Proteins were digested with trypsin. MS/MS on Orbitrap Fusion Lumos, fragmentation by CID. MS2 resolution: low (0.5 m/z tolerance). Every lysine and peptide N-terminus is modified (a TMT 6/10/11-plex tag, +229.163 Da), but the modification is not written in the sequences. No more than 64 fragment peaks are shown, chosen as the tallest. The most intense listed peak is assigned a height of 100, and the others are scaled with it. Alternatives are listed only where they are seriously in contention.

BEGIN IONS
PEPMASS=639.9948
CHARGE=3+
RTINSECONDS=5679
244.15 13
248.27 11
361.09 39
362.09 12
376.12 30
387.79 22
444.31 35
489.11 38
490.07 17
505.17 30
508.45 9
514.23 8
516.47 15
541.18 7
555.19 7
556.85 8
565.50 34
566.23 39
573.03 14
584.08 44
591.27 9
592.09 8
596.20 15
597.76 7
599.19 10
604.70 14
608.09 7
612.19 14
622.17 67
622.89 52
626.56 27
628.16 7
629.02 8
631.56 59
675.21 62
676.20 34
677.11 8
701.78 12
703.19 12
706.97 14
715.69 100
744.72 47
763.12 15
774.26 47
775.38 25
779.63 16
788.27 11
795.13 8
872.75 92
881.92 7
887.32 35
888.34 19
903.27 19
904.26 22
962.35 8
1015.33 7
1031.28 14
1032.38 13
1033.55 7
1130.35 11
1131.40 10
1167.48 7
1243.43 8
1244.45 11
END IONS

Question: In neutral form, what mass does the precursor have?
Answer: Taking the proton mass 1.00728 off the m/z and then multiplying by 3 gives 1916.963 Da.

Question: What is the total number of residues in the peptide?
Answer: Number of residues: 13.

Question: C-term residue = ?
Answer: R, arginine.

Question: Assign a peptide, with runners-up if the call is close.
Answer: TDQEAIQDLWQWR - high, 99%

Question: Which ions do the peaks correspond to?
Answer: y2 = 361.09 | y2 isotope = 362.09 | b5(2+) = 387.79 | b6(2+) = 444.31 | y3 = 489.11 | y3 isotope = 490.07 | b7(2+) = 508.45 | y7(2+) = 516.47 | b8-18(2+) = 556.85 | b8(2+) = 566.23 | y8(2+) = 573.03 | y9-18(2+) = 599.19 | y9(2+) = 608.09 | b9(2+) = 622.17 | y4 = 675.21 | y4 isotope = 676.20 | b4 = 703.19 | b10(2+) = 715.69 | b5 = 774.26 | b5 isotope = 775.38 | b11(2+) = 779.63 | y5 = 788.27 | b12(2+) = 872.75 | b6 = 887.32 | b6 isotope = 888.34 | y6 = 903.27 | b7 = 1015.33 | y7 = 1031.28 | b8 = 1130.35 | b8 isotope = 1131.40 | b9 = 1243.43

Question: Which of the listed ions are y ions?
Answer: y2, y3, y4, y5, y6, y7, y8 and y9.